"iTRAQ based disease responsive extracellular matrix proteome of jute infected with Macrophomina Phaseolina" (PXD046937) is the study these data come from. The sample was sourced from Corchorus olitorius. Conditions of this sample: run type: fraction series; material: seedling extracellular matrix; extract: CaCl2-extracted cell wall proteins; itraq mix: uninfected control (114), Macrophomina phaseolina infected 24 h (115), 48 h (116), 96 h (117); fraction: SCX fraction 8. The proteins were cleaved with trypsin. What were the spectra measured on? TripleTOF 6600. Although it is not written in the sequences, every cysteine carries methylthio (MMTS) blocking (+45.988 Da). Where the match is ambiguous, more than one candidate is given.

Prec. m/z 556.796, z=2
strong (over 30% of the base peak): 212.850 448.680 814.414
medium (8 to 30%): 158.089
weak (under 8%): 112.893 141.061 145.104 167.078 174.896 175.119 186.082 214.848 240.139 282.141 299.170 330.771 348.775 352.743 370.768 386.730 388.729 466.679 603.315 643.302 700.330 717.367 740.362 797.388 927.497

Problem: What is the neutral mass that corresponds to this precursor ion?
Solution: 1111.577 Da, found by subtracting 1.00728 from the m/z and multiplying the difference by 2.

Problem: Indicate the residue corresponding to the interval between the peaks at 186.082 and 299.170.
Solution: The gap amounts to 113.088; the matching residue is leucine or isoleucine (L/I) at residue mass 113.084.

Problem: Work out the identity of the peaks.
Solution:
y1 175.119
y5 603.315
y6 717.367
y7 814.414
y8 927.497
b2 186.082
b3 299.170
y6-NH3 700.330
y7-NH3 797.388
b3-NH3 282.141
a2 158.089

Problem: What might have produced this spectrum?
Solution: NALPNQNSVR - confident, 99%

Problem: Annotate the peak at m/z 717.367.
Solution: It is y6 at m/z 717.367: the last 6 residues (NQNSVR), charge 1+.

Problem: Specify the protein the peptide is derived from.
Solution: Peroxidase (COLO4_33602, A0A1R3GSG1), residues 93 to 102 (not unique: other genes encoding it, 1).

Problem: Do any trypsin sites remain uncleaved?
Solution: Zero.